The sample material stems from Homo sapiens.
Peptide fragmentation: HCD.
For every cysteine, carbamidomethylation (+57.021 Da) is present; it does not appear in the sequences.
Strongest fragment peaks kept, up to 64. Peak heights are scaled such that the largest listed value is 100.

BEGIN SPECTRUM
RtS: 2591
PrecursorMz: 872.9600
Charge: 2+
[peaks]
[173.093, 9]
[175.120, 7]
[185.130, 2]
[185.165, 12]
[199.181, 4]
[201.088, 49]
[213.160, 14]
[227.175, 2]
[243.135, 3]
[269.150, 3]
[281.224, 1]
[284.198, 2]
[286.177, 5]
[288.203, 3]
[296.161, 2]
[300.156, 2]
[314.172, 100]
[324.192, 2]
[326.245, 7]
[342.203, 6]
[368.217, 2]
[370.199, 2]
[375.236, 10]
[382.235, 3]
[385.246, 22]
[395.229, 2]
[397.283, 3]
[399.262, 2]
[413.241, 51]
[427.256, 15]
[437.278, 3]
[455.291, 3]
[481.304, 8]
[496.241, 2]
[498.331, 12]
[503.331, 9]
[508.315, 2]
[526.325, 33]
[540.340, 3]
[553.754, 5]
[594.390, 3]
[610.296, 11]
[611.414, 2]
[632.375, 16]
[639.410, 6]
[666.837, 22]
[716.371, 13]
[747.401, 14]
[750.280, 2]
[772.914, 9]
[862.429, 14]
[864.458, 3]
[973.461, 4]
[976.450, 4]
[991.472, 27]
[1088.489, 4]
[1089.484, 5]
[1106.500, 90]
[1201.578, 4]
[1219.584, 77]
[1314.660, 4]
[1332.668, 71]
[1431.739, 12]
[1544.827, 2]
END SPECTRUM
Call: AELVLIDEDDEKSLR
Estimated probability: 0.99
Formula: C74H125N19O29
Matched intensity: 93%
Order not fixed by the main ion series: A1-E2
What each peak is: 175.120: y1; 288.203: y2; 375.236: y3; 503.331: y4; 632.375: y5; 747.401: y6; 862.429: y7; 991.472: y8; 496.241: y8++; 1106.500: y9; 553.754: y9++; 1219.584: y10; 610.296: y10++; 1332.668: y11; 666.837: y11++; 1431.739: y12; 716.371: y12++; 1544.827: y13; 772.914: y13++; 201.088: b2; 314.172: b3; 413.241: b4; 526.325: b5; 639.410: b6; 973.461: y8-H2O; 1088.489: y9-H2O; 1201.578: y10-H2O; 1314.660: y11-H2O; 296.161: b3-H2O; 395.229: b4-H2O; 508.315: b5-H2O; 173.093: a2; 286.177: a3; 385.246: a4; 498.331: a5; 611.414: a6; 185.165: LV-CO internal; 199.181: LI-CO internal; 213.160: LV internal; 227.175: LI internal; 243.135: EL internal; 324.192: ELV-H2O internal; 326.245: LVL internal; 342.203: ELV internal; 455.291: ELVL internal; 1089.484: y9-H2O isotope